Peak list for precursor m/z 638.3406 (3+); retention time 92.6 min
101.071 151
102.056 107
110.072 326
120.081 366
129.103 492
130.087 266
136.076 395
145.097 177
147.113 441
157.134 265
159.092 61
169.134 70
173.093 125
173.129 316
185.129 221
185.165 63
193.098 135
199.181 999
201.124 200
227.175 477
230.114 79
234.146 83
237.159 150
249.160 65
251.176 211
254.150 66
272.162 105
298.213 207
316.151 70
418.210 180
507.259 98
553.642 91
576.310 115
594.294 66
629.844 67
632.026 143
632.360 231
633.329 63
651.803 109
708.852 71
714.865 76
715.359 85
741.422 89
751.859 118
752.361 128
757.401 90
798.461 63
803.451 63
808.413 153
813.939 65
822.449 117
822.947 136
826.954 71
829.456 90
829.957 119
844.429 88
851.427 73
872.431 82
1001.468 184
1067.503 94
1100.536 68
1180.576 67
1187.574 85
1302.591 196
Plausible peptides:
1. LIALSIDSVEDHLAW(ox)SK | 75%
Precursor neutral mass: 1912.000 Da
Fragment ions:
E immonium	102.056
H immonium	110.072
y1-H2O	129.103
y1-NH3	130.087
y1	147.113
internal IA-CO	157.134
W immonium	159.092
internal LS-CO	173.129
internal IA	185.129
a2	199.181
internal LS	201.124
b2	227.175
y2	234.146
internal ALS-H2O	254.150
internal ALS	272.162
b3	298.213
internal SID	316.151
y3-H2O	418.210
y4	507.259
y10++	594.294
y11++	651.803
y13++	751.859
y13++ isotope	752.361
y6	757.401
y14++	808.413
y7	872.431
y8	1001.468
y9	1100.536
y10	1187.574
y11	1302.591

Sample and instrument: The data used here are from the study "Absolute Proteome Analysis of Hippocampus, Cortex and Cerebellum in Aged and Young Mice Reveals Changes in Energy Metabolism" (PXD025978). This one is from Mus musculus. Recorded for this sample: strain: C57BL/10J; extract: SDS lysate, MED FASP LysC and trypsin digest. The digesting enzyme was trypsin. Setup: Q Exactive HF, HCD.